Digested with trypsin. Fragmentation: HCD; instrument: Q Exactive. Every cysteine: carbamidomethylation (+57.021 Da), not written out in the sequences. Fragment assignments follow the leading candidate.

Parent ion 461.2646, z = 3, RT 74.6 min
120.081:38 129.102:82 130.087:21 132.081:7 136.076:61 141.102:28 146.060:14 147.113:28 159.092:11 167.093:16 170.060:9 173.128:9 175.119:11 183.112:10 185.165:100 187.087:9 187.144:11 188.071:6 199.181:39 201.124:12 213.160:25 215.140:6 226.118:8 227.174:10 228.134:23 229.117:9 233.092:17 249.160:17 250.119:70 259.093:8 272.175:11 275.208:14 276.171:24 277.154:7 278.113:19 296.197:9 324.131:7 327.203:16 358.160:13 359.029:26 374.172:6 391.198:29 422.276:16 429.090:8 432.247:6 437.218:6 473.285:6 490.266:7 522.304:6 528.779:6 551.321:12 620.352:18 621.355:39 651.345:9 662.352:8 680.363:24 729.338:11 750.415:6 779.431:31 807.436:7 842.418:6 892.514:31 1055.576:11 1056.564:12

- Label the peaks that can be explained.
  y1 +K = 147.113, y2 +K = 275.208, y3 +F = 422.276, y4 +E = 551.321, y5 +E = 680.363, y6 +V = 779.431, y7 +L = 892.514, y8 +Y = 1055.576, b2 +VI = 213.160, b3 +N = 327.203, b4 +Y = 490.266, y1-H2O = 129.102, y1-NH3 = 130.087, y5-H2O = 662.352, a2 = 185.165, VEE internal = 358.160, INY internal = 391.198, immonium F = 120.081, immonium Y = 136.076

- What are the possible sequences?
  VINYLVEEFKK
Certainty: 0.99

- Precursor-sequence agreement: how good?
  The error is +4.8 ppm relative to the theoretical m/z of 461.2624.

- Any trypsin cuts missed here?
  1, on the C-terminal side of K10.